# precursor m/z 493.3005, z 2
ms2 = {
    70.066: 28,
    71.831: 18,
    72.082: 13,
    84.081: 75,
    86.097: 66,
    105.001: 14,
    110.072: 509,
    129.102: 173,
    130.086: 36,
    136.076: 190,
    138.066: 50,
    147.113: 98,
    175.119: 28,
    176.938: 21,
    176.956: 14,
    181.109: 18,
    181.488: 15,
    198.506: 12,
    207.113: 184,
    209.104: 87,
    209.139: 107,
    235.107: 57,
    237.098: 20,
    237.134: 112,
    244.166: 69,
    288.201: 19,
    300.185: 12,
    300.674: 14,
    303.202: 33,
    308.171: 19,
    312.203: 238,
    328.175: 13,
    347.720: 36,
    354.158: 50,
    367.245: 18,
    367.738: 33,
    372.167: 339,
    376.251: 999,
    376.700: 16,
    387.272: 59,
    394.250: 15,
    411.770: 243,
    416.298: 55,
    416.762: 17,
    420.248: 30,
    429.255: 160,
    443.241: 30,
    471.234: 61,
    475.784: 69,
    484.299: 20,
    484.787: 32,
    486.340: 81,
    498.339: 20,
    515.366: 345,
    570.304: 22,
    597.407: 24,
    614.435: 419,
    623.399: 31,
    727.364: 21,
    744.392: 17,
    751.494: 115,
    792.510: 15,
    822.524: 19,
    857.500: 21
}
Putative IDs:
#1 YAHVVLRK [99%]
Monoisotopic mass: 984.5869 Da; Precursor error: -0.4 ppm; Explained intensity: 79%; Cleavages seen: 6 of 7; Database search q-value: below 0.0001; Protein's organism: Homo sapiens; Precursor neutral mass: 984.586 Da; Order taken from the database: L6-R7
Fragment ions: y6^2 = 376.251, immonium H = 110.072, y5 = 614.435, y4 = 515.366, b3 = 372.167, y7^2 = 411.770, immonium Y = 136.076, a2 = 207.113, y1-H2O = 129.102, y6 = 751.494, int HV = 237.134, int HV-CO = 209.139, y1 = 147.113, int AH = 209.104, immonium K-NH3 = 84.081, immonium L/I = 86.097, b4 = 471.234, b2 = 235.107, y3 = 416.298, b3-H2O = 354.158, y1-NH3 = 130.086, y6-NH3^2 = 367.738, p-NH3^2 = 484.787, b7^2 = 420.248, a4 = 443.241, y5-NH3 = 597.407, b5 = 570.304, p-H2O^2 = 484.299, y4-NH3 = 498.339, int AHV = 308.171, y7 = 822.524, int AH-CO = 181.109, immonium V = 72.082

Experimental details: This one is from Homo sapiens. Digest: trypsin. Mass spectrometer: Q Exactive HF-X. Fragmentation method: HCD.